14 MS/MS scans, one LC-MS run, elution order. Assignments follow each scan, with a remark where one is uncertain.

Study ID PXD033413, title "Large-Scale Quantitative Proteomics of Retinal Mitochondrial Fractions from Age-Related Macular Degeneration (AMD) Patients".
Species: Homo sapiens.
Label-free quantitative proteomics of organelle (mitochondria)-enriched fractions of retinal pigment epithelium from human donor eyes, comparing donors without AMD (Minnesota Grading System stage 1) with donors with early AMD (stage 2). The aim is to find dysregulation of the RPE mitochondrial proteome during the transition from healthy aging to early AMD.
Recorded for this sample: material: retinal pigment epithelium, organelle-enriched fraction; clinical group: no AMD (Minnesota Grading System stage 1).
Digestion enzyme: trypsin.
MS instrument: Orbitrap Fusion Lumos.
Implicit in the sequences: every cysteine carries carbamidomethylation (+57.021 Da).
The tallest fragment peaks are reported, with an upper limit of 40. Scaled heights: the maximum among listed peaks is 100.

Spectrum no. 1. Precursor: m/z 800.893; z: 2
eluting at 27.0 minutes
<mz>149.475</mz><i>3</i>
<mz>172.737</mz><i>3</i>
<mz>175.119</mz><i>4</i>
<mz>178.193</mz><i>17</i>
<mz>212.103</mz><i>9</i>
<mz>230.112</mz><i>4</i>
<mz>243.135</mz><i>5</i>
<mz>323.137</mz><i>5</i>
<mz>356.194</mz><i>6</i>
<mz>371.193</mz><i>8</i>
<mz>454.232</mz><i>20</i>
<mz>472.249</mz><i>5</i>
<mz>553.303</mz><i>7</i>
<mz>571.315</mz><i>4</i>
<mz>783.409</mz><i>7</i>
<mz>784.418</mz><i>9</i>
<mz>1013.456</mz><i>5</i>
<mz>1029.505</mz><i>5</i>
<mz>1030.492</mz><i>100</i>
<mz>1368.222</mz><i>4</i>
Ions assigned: [(1030.492, "y10"), (243.135, "b2"), (371.193, "b3"), (472.249, "b4"), (571.315, "b5"), (1013.456, "y10-NH3"), (454.232, "b4-H2O"), (553.303, "b5-H2O")]
Call: LEQTVPGAEEQNTGK, 0.90
Formula: C66H109N19O27; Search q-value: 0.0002; Protein: Phosphatase and actin regulator 2 (PHACTR2, O75167); Taxon: Homo sapiens

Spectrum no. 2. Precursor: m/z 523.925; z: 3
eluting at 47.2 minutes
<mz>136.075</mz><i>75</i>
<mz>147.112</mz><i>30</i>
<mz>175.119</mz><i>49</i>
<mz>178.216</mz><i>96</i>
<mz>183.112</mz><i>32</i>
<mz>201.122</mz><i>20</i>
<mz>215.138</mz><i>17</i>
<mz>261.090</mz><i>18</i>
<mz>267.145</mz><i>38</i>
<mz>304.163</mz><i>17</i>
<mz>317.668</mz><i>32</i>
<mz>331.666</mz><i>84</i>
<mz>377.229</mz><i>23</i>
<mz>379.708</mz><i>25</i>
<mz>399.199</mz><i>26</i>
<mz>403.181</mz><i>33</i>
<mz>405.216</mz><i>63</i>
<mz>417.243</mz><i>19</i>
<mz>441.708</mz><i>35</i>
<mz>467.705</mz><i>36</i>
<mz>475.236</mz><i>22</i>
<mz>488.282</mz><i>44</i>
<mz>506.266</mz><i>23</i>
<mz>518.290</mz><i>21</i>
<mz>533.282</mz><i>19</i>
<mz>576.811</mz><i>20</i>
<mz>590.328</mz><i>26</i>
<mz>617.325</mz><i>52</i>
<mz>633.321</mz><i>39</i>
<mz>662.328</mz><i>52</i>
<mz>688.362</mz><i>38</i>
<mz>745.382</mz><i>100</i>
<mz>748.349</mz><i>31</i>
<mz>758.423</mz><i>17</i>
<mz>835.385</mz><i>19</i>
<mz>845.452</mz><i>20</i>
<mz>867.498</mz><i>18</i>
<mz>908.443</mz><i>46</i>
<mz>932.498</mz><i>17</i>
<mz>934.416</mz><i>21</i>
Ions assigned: [(147.112, "y1"), (377.229, "y3"), (506.266, "y4"), (317.668, "y5²⁺"), (399.199, "y6²⁺"), (136.075, "immonium Y")]
Call: M(+15.99)EAVVNLYQEVMK, 0.55; MEAVVNLYQEVM(+15.99)K, 0.10
Positional isomers that this scan does not fully resolve.

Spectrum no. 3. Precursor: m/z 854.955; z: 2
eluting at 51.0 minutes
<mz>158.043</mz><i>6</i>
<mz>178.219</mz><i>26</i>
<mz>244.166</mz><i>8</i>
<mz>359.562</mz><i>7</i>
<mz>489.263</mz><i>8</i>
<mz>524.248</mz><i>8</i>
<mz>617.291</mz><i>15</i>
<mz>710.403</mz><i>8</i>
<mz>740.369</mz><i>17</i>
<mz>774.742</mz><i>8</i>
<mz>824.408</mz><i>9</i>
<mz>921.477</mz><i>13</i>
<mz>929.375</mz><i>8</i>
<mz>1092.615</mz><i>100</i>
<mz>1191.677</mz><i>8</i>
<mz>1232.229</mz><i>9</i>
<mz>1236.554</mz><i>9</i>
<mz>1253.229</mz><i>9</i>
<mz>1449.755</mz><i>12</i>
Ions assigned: [(710.403, "y6"), (1092.615, "y10"), (1191.677, "y11"), (1449.755, "y13"), (617.291, "b5")]
Call: MKEEVPTALVEAHVR, 0.90
Formula: C74H125N21O23S; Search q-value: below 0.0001; Protein: SWI/SNF complex subunit SMARCC2 (SMARCC2, Q8TAQ2); Taxon: Homo sapiens

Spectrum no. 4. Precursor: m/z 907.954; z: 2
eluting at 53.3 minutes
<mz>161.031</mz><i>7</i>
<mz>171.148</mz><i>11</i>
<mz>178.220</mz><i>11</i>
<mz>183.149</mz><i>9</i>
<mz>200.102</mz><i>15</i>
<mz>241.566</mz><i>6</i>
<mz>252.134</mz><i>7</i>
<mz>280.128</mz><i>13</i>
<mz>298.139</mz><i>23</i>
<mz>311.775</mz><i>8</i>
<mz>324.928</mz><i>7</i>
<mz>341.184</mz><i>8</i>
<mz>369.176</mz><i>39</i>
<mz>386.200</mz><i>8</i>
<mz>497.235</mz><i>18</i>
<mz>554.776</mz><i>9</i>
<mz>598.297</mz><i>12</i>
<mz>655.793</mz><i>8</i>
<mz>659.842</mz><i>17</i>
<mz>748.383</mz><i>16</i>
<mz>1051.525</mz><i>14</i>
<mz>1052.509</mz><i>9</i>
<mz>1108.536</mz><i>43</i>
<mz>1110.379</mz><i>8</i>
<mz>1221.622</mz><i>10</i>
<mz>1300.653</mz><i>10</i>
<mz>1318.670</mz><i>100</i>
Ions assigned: [(598.297, "y5"), (1051.525, "y9"), (1108.536, "y10"), (554.776, "y10²⁺"), (1221.622, "y11"), (1318.670, "y12"), (659.842, "y12²⁺"), (298.139, "b3"), (369.176, "b4"), (497.235, "b5"), (386.200, "y3-H2O"), (1300.653, "y12-H2O"), (280.128, "b3-H2O"), (341.184, "a4"), (200.102, "internal-AQ")]
Call: (-17.03)-QSVAQPLGPENLHGEQK, 0.90
Formula: C78H123N23O27; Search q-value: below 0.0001; Protein: Ubiquitin carboxyl-terminal hydrolase 20 (USP20, Q9Y2K6); Taxon: Homo sapiens

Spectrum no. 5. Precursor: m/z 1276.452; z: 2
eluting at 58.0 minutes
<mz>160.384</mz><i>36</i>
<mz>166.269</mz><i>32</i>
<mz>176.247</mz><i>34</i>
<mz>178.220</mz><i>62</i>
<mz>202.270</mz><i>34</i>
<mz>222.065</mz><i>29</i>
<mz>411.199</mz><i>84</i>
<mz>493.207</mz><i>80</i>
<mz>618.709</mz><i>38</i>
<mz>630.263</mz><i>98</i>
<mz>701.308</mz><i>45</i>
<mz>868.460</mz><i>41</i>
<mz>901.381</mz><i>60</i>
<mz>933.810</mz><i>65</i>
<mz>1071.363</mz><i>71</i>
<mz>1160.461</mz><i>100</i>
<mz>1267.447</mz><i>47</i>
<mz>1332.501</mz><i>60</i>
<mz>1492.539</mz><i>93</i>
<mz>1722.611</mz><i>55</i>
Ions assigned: [(493.207, "y4"), (630.263, "y5"), (701.308, "y6"), (901.381, "y8"), (1160.461, "y11"), (1332.501, "y13"), (1492.539, "y14"), (1722.611, "y16"), (933.810, "y18²⁺"), (1071.363, "y20²⁺"), (411.199, "b3"), (1267.447, "parent-H2O²⁺")]
Call: (-17.03)-QWLCDGSDDCGDGSDEAAHCEGK, 0.90
Formula: C99H142N30O44S3; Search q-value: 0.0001; Protein: Prolow-density lipoprotein receptor-related protein 1 (LRP1, Q07954); Taxon: Homo sapiens

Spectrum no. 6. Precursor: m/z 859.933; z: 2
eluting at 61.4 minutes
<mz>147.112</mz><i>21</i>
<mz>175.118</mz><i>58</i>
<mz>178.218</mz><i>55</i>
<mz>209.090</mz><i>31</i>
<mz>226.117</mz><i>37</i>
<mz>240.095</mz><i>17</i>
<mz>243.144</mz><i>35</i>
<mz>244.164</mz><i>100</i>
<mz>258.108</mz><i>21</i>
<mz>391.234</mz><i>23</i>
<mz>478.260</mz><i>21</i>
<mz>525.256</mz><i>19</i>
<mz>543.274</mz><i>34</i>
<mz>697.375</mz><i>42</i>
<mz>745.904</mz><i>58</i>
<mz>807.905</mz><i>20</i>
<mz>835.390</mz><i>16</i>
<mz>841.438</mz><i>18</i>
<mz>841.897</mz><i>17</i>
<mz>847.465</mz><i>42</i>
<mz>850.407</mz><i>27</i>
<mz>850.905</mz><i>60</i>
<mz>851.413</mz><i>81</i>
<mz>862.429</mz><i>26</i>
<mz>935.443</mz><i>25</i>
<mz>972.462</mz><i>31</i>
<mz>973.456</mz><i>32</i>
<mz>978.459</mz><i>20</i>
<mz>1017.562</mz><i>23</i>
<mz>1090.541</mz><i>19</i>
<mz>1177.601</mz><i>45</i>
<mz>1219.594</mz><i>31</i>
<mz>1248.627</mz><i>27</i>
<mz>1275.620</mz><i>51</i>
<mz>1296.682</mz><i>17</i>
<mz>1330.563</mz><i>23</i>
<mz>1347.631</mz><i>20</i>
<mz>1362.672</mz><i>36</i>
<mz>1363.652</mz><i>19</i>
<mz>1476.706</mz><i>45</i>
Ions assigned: [(147.112, "y1"), (244.164, "y2"), (391.234, "y3"), (478.260, "y4"), (847.465, "y8"), (1017.562, "y10"), (1177.601, "y11"), (1248.627, "y12"), (1362.672, "y13"), (1476.706, "y14"), (243.144, "b2"), (226.117, "b2-NH3"), (851.413, "parent-NH3²⁺")]
Call: NKNNACGIANLASFPK, 0.99
Formula: C73H119N23O23S; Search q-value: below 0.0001; Protein: Cathepsin K (CTSK, P43235); Taxon: Homo sapiens

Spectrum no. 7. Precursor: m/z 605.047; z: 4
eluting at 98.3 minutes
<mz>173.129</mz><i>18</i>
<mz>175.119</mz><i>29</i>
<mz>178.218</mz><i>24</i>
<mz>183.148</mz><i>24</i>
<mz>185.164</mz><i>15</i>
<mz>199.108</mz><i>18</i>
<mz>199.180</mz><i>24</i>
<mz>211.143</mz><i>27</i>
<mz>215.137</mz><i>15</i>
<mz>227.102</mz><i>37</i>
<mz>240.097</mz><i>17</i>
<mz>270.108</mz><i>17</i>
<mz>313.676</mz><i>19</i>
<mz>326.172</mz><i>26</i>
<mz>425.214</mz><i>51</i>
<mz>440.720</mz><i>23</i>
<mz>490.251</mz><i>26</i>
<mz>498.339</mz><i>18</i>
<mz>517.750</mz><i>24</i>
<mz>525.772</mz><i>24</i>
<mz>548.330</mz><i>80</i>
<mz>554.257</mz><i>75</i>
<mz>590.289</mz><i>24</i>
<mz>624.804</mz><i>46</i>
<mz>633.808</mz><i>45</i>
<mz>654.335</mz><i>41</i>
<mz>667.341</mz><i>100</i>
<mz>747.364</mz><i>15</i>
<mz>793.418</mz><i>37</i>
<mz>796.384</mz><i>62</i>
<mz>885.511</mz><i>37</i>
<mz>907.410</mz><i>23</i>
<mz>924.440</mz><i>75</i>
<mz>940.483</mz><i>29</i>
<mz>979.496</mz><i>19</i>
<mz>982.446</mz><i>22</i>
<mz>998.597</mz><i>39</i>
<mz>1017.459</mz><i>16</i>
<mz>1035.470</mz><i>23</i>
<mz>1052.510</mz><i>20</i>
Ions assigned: [(175.119, "y1"), (425.214, "y3"), (554.257, "y4"), (667.341, "y5"), (796.384, "y6"), (924.440, "y7"), (1052.510, "y8"), (654.335, "b6"), (440.720, "b8²⁺"), (979.496, "b9"), (490.251, "b9²⁺"), (525.772, "b10²⁺"), (590.289, "b11²⁺"), (633.808, "b12²⁺"), (747.364, "b14²⁺"), (907.410, "y7-NH3"), (1035.470, "y8-NH3"), (517.750, "y8-H2O²⁺"), (624.804, "b12-H2O²⁺"), (199.108, "internal-PE-CO"), (227.102, "internal-PE"), (326.172, "internal-PEV")]
Call: HKGSPFPEVAESVQQELESYR, 0.99
Formula: C106H161N29O36; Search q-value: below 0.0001; Protein: Sec1 family domain-containing protein 1 (SCFD1, Q8WVM8); Taxon: Homo sapiens

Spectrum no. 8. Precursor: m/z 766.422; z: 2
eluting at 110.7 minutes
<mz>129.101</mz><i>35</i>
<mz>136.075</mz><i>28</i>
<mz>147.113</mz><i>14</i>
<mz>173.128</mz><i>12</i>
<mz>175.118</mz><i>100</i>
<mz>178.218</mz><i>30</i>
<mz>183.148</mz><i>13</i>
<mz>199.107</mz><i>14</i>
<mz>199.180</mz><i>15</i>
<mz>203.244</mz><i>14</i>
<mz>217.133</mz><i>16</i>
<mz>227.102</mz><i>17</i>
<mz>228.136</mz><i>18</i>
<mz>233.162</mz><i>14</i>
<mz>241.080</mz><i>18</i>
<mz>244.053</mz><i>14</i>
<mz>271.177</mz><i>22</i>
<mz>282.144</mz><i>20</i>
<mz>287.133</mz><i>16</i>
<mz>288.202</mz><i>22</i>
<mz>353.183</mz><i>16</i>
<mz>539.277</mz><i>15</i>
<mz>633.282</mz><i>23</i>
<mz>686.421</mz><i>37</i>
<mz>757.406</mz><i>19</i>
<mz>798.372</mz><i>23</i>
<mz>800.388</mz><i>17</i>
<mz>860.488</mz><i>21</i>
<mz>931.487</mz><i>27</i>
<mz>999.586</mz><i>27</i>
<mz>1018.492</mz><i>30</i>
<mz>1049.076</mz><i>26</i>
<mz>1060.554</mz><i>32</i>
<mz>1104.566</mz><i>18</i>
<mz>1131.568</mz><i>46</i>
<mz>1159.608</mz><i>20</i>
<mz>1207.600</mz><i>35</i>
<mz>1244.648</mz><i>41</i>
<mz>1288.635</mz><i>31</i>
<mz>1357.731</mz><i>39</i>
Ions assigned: [(175.118, "y1"), (288.202, "y2"), (860.488, "y7"), (282.144, "b3"), (353.183, "b4"), (1018.492, "b9"), (1131.568, "b10"), (1244.648, "b11"), (1357.731, "b12"), (271.177, "y2-NH3"), (999.586, "y8-NH3"), (757.406, "parent-H2O²⁺"), (136.075, "immonium Y")]
Call: (-17.03)-QAVAYRQMSLLLR, 0.99
Formula: C68H114N20O18S; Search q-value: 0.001; Protein: ATP synthase F(1) complex subunit alpha, mitochondrial (ATP5F1A, P25705); Taxon: Homo sapiens

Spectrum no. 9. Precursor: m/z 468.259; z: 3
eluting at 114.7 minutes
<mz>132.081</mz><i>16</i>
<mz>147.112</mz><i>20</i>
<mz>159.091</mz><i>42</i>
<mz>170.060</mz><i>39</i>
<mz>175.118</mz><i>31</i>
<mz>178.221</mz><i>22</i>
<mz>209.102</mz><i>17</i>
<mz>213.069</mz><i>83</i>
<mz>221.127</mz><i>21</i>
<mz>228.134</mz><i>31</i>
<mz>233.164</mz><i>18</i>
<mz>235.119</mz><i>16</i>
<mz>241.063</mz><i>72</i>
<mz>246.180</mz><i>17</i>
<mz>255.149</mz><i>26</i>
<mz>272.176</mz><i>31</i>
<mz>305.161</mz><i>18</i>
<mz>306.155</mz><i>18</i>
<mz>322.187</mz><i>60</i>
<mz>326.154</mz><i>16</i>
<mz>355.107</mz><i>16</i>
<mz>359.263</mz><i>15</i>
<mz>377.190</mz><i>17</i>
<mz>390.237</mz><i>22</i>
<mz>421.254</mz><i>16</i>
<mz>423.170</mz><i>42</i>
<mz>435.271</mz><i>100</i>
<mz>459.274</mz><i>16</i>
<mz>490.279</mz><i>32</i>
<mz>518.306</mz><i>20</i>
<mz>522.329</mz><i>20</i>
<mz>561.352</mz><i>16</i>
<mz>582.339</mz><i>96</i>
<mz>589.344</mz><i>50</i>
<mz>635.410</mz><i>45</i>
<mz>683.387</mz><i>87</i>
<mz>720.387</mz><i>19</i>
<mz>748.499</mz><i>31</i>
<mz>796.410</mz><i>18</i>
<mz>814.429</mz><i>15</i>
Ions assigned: [(175.118, "y1"), (322.187, "y2"), (435.271, "y3"), (582.339, "y4"), (683.387, "y5"), (814.429, "y6"), (306.155, "b3"), (377.190, "b4"), (490.279, "b5"), (589.344, "b6"), (720.387, "b7"), (305.161, "y2-NH3"), (796.410, "y6-H2O"), (561.352, "a6"), (209.102, "internal-HA"), (235.119, "internal-PH"), (421.254, "internal-HALV"), (518.306, "internal-PHALV")]
Call: APHALVMTFLFR, 0.99
Formula: C67H103N17O14S; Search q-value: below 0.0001; Protein: Peroxisomal membrane protein 4 (PXMP4, Q9Y6I8); Taxon: Homo sapiens
Another precursor seems to contribute: WLLYLVK, 2+, precursor 467.79. Ions: y1 147.112, y2 246.180, y3 359.263, y4 522.329, y5 635.410, y6 748.499

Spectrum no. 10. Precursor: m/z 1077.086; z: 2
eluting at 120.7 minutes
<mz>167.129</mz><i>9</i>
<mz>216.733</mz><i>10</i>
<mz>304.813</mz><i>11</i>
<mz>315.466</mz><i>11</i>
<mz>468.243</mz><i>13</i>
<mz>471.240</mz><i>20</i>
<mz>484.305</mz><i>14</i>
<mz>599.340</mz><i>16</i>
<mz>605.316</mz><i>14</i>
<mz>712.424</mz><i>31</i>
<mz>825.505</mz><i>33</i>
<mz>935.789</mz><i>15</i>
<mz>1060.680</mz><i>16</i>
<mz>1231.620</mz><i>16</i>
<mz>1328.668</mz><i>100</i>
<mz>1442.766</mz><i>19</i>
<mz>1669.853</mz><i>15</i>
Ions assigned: [(605.316, "y5"), (1231.620, "y11"), (1328.668, "y12"), (1669.853, "y15"), (484.305, "b4"), (599.340, "b5"), (712.424, "b6"), (825.505, "b7"), (468.243, "internal-PLQE")]
Call: KLELDILPLQEANAELSEK, 0.90
Formula: C95H161N23O33; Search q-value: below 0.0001; Protein: Nucleoprotein TPR (TPR, P12270); Taxon: Homo sapiens

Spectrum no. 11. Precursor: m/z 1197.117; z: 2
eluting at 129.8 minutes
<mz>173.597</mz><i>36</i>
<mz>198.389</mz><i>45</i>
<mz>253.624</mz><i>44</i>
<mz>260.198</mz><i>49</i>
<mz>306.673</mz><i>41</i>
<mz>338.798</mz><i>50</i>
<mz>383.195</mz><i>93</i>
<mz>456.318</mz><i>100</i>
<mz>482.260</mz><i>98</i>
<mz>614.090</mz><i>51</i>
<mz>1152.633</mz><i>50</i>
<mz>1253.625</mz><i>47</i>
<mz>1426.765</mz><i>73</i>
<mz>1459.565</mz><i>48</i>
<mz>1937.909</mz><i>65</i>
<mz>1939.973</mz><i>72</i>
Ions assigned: [(260.198, "y2"), (456.318, "y4"), (383.195, "b4"), (482.260, "b5"), (1937.909, "b17")]
Call: (-17.03)-QATVVLNCVGPYRFYGEPVIK, 0.60

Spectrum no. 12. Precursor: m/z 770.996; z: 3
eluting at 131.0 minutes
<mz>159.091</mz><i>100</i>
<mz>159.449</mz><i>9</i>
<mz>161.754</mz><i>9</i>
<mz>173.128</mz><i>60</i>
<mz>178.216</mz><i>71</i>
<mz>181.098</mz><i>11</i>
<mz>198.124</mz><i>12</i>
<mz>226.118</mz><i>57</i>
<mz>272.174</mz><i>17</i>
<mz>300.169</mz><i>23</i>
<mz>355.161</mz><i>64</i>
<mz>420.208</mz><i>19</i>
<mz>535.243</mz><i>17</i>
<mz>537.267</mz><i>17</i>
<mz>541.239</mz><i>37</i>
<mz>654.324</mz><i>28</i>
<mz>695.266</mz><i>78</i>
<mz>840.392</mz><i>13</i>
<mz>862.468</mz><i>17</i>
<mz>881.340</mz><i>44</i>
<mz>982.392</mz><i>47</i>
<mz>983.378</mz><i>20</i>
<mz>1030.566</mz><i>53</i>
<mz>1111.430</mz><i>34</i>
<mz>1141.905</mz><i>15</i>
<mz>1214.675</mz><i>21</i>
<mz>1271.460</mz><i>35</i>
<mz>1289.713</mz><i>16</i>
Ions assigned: [(420.208, "y4"), (535.243, "y5"), (695.266, "y6"), (881.340, "y7"), (982.392, "y8"), (1111.430, "y9"), (1271.460, "y10"), (537.267, "b5-H2O"), (173.128, "a2"), (198.124, "internal-PQ-CO"), (226.118, "internal-PQ"), (272.174, "internal-WL-CO"), (300.169, "internal-WL"), (355.161, "internal-PQE"), (541.239, "internal-PQEW"), (654.324, "internal-PQEWL"), (159.091, "immonium W")]
Call: SLPQEWLWCETWCDDASK, 0.90
Formula: C102H143N25O33S2; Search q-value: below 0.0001; Protein: UDP-glucose:glycoprotein glucosyltransferase 1 (UGGT1, Q9NYU2); Taxon: Homo sapiens

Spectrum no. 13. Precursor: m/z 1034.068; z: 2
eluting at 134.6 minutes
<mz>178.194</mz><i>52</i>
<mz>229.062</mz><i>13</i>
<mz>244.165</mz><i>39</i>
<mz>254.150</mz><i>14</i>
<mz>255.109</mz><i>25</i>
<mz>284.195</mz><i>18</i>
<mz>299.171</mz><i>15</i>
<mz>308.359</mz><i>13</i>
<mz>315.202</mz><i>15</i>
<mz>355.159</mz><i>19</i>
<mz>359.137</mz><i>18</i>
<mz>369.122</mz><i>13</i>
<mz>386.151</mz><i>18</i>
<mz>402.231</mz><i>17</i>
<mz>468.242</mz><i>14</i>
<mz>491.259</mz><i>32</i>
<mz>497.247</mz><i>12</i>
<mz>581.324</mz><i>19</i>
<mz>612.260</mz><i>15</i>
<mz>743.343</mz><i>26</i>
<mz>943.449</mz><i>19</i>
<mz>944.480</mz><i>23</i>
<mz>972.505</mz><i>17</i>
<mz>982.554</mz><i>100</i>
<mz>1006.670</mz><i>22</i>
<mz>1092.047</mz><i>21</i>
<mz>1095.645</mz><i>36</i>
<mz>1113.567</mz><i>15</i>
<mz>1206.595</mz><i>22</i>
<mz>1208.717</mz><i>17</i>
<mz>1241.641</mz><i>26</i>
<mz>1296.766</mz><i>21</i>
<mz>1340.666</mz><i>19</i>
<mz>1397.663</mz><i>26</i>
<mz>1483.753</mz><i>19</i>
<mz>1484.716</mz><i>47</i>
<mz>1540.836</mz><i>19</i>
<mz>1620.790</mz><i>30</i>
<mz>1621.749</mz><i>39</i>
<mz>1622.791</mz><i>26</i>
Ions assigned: [(244.165, "y2"), (315.202, "y3"), (402.231, "y4"), (982.554, "y9"), (1095.645, "y10"), (1208.717, "y11"), (1540.836, "y15"), (284.195, "b3"), (972.505, "b10"), (299.171, "internal-GLQ"), (355.159, "internal-PEQ"), (468.242, "internal-LPEQ"), (581.324, "internal-PEQLL")]
Call: LGLQDGSTSLLPEQLLSAPK, 0.90
Formula: C91H155N23O31; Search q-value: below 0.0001; Protein: RAB6-interacting golgin (GORAB, Q5T7V8); Taxon: Homo sapiens

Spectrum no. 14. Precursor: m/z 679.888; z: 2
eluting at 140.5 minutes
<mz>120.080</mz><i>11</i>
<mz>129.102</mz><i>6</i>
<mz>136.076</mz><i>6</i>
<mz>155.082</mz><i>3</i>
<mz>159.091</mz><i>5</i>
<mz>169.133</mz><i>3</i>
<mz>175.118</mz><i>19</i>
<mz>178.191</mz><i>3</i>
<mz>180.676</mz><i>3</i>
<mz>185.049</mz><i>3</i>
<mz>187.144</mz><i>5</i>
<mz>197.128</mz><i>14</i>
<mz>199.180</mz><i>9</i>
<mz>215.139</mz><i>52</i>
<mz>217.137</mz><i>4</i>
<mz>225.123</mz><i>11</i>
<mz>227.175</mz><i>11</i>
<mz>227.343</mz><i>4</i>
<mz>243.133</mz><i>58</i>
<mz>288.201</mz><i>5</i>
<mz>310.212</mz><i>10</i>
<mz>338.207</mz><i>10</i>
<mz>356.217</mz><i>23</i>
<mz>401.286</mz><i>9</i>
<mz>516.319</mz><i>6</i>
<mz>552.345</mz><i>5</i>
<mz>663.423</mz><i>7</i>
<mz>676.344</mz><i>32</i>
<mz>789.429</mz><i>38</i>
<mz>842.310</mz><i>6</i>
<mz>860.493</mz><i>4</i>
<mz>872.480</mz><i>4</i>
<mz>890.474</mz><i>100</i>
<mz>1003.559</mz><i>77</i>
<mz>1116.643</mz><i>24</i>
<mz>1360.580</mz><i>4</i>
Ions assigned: [(175.118, "y1"), (288.201, "y2"), (401.286, "y3"), (676.344, "y5"), (789.429, "y6"), (890.474, "y7"), (1003.559, "y8"), (1116.643, "y9"), (243.133, "b2"), (356.217, "b3"), (225.123, "b2-H2O"), (338.207, "b3-H2O"), (215.139, "a2"), (199.180, "internal-LI-CO"), (227.175, "internal-LI")]
Call: ELILTLCDLIR, 0.99
Formula: C60H107N15O18S; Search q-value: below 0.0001; Protein: Enoyl-[acyl-carrier-protein] reductase, mitochondrial (MECR, Q9BV79); Taxon: Homo sapiens